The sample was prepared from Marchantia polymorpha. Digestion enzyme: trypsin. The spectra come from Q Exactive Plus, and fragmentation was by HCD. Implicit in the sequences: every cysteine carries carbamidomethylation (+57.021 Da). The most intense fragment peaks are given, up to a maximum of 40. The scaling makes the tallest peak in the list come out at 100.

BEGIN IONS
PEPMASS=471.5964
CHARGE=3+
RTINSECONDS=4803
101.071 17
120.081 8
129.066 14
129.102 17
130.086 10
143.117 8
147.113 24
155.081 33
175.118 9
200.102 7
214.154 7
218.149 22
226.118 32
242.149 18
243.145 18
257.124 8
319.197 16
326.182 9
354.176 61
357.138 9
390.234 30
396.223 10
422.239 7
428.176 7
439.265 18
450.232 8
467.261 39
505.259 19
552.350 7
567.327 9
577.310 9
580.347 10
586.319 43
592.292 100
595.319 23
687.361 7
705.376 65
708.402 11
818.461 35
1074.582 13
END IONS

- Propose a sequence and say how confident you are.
  AGIPGAQLLSDATAK (near certain)

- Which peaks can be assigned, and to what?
  101.071 is a2 | 129.066 is b2 | 129.102 is y1-18 | 130.086 is y1-17 | 147.113 is y1 | 155.081 is PG internal | 200.102 is AQ internal | 214.154 is a3 | 218.149 is y2 | 226.118 is PGA internal | 242.149 is b3 | 257.124 is GAQ internal | 319.197 is y3 | 354.176 is PGAQ internal | 390.234 is y4 | 396.223 is b5 | 439.265 is a6 | 467.261 is b6 | 505.259 is y5 | 567.327 is a7 | 577.310 is b7-18 | 580.347 is PGAQLL internal | 586.319 is y12^2+ | 592.292 is y6 | 595.319 is b7 | 687.361 is y7-18 | 705.376 is y7 | 708.402 is b8 | 818.461 is y8 | 1074.582 is y11

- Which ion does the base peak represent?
  Peak at m/z 592.292, assigned y6: the last 6 residues (SDATAK), charge 1+.